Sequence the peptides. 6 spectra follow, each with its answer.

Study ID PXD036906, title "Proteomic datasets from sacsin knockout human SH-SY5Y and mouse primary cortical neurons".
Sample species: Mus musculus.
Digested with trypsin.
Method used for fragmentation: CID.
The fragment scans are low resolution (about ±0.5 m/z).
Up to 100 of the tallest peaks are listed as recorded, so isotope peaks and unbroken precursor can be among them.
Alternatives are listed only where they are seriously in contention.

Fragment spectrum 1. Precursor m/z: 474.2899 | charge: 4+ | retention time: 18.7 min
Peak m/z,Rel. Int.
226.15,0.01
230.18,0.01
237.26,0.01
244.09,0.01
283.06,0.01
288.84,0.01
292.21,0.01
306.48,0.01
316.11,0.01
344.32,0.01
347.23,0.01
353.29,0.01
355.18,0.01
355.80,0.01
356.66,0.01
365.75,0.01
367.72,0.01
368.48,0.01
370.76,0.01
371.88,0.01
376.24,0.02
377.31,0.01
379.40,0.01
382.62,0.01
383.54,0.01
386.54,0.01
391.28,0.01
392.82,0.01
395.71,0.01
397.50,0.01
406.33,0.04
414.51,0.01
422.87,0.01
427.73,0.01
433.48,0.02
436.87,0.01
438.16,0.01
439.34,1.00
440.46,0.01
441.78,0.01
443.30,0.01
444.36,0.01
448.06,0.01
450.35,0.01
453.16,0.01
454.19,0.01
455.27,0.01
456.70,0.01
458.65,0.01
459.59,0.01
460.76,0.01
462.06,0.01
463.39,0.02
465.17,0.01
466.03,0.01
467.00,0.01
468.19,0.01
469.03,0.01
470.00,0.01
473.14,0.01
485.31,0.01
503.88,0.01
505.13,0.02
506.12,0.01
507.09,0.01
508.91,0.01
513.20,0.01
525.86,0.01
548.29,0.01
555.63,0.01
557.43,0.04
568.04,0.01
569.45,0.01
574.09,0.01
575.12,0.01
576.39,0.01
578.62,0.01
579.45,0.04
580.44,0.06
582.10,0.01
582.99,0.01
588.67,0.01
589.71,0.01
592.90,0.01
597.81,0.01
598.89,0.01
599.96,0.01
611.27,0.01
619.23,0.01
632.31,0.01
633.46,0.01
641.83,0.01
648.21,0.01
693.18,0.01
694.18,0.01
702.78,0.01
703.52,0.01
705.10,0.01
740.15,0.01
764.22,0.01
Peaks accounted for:
439.34  b6++
557.43  y9++
ID: (tmt)-VRPQAPATSGARPK(tmt) (90%)
Bond coverage: 2 of 13
From protein: G-protein coupled receptor-associated sorting protein 2 (Gprasp2, Q8BUY8)

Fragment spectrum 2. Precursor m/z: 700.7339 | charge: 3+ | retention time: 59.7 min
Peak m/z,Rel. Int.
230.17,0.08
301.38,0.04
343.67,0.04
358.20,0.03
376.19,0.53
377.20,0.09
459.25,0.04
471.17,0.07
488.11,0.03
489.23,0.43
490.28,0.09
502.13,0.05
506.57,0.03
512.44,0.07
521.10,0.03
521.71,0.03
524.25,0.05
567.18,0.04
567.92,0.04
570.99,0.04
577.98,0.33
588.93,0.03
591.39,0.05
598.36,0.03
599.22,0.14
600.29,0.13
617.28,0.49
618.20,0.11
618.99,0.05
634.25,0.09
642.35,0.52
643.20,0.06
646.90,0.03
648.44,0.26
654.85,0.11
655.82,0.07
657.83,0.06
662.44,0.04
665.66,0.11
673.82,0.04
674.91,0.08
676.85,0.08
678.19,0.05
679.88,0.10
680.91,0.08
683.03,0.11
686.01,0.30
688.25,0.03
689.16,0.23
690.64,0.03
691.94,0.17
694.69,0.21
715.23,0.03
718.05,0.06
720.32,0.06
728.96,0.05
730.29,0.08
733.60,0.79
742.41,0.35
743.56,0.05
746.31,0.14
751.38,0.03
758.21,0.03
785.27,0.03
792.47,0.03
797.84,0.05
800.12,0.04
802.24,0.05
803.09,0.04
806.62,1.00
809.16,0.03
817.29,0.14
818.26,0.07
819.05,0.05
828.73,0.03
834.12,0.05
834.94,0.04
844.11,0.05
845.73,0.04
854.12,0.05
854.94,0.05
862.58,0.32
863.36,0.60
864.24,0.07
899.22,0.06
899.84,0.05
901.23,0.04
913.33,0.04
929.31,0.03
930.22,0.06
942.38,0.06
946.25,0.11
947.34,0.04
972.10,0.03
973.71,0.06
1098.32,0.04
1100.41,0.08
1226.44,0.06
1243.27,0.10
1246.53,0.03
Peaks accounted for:
376.19  y1
377.20  y1 iso1
489.23  y2
490.28  y2 iso1
567.18  b3
577.98  b9++
599.22  y3-H2O
617.28  y3
618.20  y3 iso1
642.35  b10++
676.85  b11-H2O++
686.01  b11++
694.69  parent-H2O+++
730.29  y4
742.41  b12++
806.62  b13++
817.29  y5
818.26  y5 iso1
863.36  b14++
ID: (tmt)-VTHMAASNLESLQLK(tmt) (99%)
Bond coverage: 7 of 14
From protein: E3 ubiquitin-protein ligase DZIP3 (Dzip3, Q7TPV2)

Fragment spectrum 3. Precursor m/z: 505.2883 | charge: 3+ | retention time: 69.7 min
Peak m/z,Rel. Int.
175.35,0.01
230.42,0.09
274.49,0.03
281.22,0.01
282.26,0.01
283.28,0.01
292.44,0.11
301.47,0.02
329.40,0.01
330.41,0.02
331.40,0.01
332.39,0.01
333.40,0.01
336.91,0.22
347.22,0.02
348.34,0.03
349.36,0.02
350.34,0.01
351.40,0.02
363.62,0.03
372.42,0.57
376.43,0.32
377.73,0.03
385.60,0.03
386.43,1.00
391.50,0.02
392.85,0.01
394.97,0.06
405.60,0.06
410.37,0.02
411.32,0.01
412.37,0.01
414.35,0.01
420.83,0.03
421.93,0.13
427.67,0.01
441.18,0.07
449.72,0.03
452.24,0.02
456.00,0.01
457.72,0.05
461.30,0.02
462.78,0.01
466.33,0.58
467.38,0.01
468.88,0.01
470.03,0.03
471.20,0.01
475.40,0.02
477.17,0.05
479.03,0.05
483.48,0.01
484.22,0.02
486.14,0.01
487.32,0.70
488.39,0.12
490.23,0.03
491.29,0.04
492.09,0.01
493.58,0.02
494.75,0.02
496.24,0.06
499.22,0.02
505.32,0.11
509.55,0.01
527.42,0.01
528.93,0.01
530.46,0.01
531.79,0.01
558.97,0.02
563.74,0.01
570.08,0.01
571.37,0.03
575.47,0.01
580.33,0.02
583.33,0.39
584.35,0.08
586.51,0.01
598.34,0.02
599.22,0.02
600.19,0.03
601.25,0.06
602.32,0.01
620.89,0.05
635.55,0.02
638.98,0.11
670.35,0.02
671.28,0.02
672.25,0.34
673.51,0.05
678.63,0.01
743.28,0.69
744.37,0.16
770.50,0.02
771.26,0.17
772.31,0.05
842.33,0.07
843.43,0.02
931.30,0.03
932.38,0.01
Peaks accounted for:
292.44  y5++
336.91  b4++
372.42  y6++
386.43  b5++
421.93  y7++
466.33  b6++
487.32  b2
488.39  b2 iso1
571.37  b8++
583.33  y5
584.35  y5 iso1
601.25  b3
602.32  b3 iso1
620.89  b9++
670.35  b10++
672.25  b4
743.28  y6
744.37  y6 iso1
771.26  b5
772.31  b5 iso1
842.33  y7
843.43  y7 iso1
931.30  b6
932.38  b6 iso1
ID: (tmt)-AWNAVC(cam)PLVVR (99%)
Bond coverage: 8 of 10
From protein: CYFIP-related Rac1 interactor A (Cyria, Q8BHZ0)

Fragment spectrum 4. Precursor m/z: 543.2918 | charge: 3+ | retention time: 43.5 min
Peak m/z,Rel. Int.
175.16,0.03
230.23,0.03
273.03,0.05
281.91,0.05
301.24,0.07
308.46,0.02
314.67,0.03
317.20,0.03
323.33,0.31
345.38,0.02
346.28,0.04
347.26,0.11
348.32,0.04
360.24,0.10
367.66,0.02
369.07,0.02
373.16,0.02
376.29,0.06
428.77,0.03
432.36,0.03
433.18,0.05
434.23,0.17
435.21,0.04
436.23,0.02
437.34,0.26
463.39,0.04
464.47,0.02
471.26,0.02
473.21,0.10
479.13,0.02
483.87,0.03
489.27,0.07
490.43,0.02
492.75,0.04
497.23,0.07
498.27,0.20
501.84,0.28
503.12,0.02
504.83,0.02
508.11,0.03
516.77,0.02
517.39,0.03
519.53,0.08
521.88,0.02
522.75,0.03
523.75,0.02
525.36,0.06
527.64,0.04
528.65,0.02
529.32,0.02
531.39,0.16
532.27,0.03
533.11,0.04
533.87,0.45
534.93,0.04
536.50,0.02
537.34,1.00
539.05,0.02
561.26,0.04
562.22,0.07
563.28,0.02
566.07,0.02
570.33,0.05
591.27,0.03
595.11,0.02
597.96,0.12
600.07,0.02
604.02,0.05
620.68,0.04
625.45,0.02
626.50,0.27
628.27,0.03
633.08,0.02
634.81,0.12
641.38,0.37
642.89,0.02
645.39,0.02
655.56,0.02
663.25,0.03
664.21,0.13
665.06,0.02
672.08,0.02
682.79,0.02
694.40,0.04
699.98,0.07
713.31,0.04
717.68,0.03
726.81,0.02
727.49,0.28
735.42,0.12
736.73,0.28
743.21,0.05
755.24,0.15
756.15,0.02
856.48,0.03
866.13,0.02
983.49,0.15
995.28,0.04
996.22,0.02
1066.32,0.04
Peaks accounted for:
175.16  y1
301.24  b1
323.33  y5++
360.24  y3
437.34  y7++
489.27  y4
490.43  y4 iso1
501.84  y8++
537.34  parent-H2O+++
570.33  b8++
634.81  b9++
664.21  y11++
727.49  b11++ or a5
983.49  b7
ID: (tmt)-APVEELDREGQR (99%)
Bond coverage: 7 of 11
From protein: Kalirin (Kalrn, A2CG49)

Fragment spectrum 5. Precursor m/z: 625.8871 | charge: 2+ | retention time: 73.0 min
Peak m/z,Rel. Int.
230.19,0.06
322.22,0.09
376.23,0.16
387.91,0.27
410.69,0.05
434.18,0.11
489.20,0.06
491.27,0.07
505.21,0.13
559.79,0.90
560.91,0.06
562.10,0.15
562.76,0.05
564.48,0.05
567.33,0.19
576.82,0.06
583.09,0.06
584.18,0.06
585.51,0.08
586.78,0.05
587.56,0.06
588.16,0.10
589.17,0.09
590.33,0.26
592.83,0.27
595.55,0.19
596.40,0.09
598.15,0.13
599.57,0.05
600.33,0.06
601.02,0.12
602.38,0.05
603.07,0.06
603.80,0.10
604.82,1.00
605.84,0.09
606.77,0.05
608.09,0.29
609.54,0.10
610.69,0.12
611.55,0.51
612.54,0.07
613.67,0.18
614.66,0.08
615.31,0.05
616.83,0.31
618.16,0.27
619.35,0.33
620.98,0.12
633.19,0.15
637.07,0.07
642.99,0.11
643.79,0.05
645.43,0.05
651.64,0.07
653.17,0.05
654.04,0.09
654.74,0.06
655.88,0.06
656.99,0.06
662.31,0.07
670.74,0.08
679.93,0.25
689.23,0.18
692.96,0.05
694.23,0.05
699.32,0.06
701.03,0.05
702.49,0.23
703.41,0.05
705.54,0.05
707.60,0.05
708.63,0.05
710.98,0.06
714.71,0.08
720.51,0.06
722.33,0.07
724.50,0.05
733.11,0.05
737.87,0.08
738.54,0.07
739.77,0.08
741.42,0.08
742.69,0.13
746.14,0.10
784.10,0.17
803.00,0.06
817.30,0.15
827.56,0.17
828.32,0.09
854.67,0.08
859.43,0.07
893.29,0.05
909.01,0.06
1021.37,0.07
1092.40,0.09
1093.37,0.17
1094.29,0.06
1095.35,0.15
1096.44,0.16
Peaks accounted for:
376.23  y1
434.18  b2
505.21  b3
562.10  y2
616.83  parent-H2O++
618.16  b4
633.19  y3
689.23  b5
817.30  y5
ID: (tmt)-GFALAWK(tmt) (90%)
Bond coverage: 5 of 6
From protein: Protein LTO1 homolog (Lto1, Q8CH62)

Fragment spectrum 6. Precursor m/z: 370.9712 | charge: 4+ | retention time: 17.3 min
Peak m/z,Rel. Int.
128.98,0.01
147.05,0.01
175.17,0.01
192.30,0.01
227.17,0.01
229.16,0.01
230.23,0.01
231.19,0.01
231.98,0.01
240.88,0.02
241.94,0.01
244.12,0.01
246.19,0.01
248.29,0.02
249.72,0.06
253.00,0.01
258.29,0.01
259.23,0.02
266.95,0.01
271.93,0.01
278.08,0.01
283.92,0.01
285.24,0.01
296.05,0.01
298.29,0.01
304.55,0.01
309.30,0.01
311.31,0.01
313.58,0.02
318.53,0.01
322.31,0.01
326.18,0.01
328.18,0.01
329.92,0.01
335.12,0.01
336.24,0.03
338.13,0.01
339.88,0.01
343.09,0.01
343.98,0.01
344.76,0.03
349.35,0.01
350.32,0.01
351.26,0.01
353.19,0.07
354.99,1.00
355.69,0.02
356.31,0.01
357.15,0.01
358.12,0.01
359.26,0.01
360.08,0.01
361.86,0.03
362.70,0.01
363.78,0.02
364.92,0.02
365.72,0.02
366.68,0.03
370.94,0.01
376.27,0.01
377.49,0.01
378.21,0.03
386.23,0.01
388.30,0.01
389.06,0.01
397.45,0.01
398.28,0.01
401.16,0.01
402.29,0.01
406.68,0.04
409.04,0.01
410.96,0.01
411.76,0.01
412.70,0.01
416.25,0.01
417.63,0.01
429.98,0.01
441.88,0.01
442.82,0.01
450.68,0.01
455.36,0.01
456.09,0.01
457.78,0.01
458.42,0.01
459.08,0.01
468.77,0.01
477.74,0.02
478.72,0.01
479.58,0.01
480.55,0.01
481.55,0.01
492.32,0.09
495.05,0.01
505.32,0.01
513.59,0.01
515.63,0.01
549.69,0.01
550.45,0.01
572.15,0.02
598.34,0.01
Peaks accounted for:
249.72  y4++
355.69  y6++
366.68  parent-H2O++++
492.32  b5++
ID: (tmt)-AK(tmt)IPDDHAR (90%)
Bond coverage: 2 of 8
From protein: Tetratricopeptide repeat protein 17 (Ttc17, E9PVB5)